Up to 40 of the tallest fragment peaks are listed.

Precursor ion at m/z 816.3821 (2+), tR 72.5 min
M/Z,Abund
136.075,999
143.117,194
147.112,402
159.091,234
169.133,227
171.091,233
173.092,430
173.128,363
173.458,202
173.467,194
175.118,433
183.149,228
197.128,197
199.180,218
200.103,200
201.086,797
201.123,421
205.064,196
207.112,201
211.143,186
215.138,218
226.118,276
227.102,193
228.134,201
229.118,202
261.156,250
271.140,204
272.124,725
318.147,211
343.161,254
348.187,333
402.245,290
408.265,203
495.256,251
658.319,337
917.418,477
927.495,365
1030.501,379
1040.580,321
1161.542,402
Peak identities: {"y1 +K": 147.112, "y2 +N": 261.156, "y3 +S": 348.187, "y4 +F": 495.256, "y5 +Y": 658.319, "y7 +MQ": 917.418, "y8 +L": 1030.501, "y9 +M": 1161.542, "b2 +AE": 201.086, "b3 +A": 272.124, "b4 +A": 343.161, "a2": 173.092, "internal AQ": 200.103, "internal AAQ": 271.140, "Y immonium": 136.075}
Proposed peptide: AEAAQMLMQYFSNK
Confidence: confident, 99%
Chemical formula: C71H110N18O22S2
Matched intensity: 51%
Cleavages seen: 11 of 13
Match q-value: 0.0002
Order not shown by the fragments: A1-E2, M8-Q9

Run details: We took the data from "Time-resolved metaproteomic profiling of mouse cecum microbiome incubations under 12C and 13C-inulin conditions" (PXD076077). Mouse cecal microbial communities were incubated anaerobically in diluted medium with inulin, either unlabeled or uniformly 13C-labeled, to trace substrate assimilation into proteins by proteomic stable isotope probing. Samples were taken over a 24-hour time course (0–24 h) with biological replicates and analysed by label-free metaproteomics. Cleaved with trypsin. Instrument: Orbitrap Fusion; fragmentation: HCD.